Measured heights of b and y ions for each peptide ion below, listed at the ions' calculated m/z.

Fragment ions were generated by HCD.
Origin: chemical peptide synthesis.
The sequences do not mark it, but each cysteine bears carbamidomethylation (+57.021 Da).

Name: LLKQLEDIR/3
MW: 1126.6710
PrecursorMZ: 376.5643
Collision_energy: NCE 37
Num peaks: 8
175.119 23 y1
227.175 1 b2
288.203 100 y2
403.230 8 y3
483.329 3 b4
532.273 4 y4
645.357 8 y5
773.415 8 y6

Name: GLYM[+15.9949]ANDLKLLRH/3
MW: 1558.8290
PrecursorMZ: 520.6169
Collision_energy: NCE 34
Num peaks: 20
156.077 40 y1
171.113 38 b2
269.677 3 y4²⁺
312.178 21 y2
333.724 14 y5²⁺
334.176 18 b3
390.266 54 y6²⁺
425.262 32 y3
447.780 6 y7²⁺
481.212 3 b4
504.801 21 y8²⁺
538.346 71 y4
540.320 100 y9²⁺
613.837 97 y10²⁺
666.441 29 y5
695.369 93 y11²⁺
779.525 19 y6
894.552 8 y7
1008.595 10 y8
1079.632 18 y9

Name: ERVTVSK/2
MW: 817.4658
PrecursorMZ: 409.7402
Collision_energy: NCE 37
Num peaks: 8
147.113 94 y1
234.145 60 y2
286.151 40 b2
345.219 9 y6²⁺
385.219 19 b3
486.267 100 b4
585.336 44 b5
672.367 18 b6

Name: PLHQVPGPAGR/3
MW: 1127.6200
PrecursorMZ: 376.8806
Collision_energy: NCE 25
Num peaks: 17
175.119 3 y1
200.619 20 y4²⁺
232.140 3 y2
238.634 23 b4²⁺
277.656 65 y6²⁺
288.169 9 b5²⁺
303.178 8 y3
327.190 1 y7²⁺
336.695 1 b6²⁺
348.203 13 b3
400.230 34 y4
457.252 45 y5
476.262 40 b4
554.305 100 y6
575.330 22 b5
653.373 1 y7
729.404 4 b7

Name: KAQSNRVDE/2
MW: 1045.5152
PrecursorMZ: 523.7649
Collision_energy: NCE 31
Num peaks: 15
148.060 10 y1
200.139 14 b2
263.087 8 y2
328.198 6 b3
343.191 7 b6²⁺
392.725 8 b7²⁺
424.199 4 y7²⁺
450.238 55 b8²⁺
518.257 3 y4
632.300 9 y5
685.374 2 b6
719.332 39 y6
847.390 66 y7
899.469 3 b8
918.428 100 y8

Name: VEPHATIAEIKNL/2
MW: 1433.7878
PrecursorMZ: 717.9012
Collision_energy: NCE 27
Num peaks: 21
132.102 6 y1
229.118 15 b2
246.145 11 y2
374.240 17 y3
463.230 8 b4
487.324 6 y4
534.267 4 b5
555.319 6 y10²⁺
595.332 15 b11²⁺
603.846 100 y11²⁺
616.366 4 y5
635.315 4 b6
668.367 4 y12²⁺
748.399 4 b7
819.436 6 b8
901.535 9 y8
948.479 19 b9
972.572 8 y9
1061.563 21 b10
1189.658 8 b11
1206.684 8 y11

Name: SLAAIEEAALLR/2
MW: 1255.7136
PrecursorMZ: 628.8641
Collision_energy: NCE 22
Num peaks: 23
175.119 12 y1
201.123 35 b2
272.160 43 b3
288.203 13 y2
343.198 57 b4
401.287 16 y3
456.282 29 b5
457.769 6 y8²⁺
472.324 19 y4
493.287 3 y9²⁺
528.806 24 y10²⁺
543.361 19 y5
585.324 9 b6
672.404 30 y6
714.367 5 b7
785.404 6 b8
801.446 100 y7
856.441 7 b9
914.531 53 y8
969.525 6 b10
985.568 34 y9
1056.605 35 y10
1082.609 3 b11

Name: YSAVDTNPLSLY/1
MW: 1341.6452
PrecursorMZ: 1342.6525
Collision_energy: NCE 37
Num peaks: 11
182.081 33 y1
251.103 73 b2
295.165 20 y2
322.140 100 b3
382.197 10 y3
421.208 33 b4
536.235 37 b5
592.334 40 y5
637.283 27 b6
751.326 17 b7
848.378 7 b8

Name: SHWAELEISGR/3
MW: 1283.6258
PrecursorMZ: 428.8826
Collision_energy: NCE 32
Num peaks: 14
160.090 1 y3²⁺
175.119 40 y1
216.632 2 y4²⁺
225.098 47 b2
232.140 18 y2
319.172 100 y3
411.178 41 b3
432.257 99 y4
482.215 29 b4
561.299 38 y5
611.257 49 b5
674.383 5 y6
724.341 14 b6
853.384 11 b7